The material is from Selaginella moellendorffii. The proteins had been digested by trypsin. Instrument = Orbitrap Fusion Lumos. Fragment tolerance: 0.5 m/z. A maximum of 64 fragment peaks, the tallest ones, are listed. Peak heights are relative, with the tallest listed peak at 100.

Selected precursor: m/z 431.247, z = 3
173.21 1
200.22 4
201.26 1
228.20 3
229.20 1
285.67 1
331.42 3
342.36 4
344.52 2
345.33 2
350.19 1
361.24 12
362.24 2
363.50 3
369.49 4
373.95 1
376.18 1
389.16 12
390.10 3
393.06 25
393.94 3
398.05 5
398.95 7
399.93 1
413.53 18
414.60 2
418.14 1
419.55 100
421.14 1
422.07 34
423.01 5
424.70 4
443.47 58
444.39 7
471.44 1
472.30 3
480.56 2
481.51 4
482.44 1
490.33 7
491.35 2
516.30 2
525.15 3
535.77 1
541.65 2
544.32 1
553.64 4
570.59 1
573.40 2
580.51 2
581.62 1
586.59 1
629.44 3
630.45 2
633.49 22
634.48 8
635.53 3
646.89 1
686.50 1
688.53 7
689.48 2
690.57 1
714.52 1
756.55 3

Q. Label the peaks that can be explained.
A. 342.36 y6++, 393.06 y7++ +T, 443.47 y8++ +T, 389.16 b4-H2O, 390.10 b4-H2O iso1

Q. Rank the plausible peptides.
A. EGGYTTIVVKPK (prob. 99%)

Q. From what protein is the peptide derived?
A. CRAL-TRIO domain-containing protein (SELMODRAFT_91570, D8RE23), residues 541 to 552; the same sequence is also encoded elsewhere (other genes: 1).

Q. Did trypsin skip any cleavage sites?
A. No.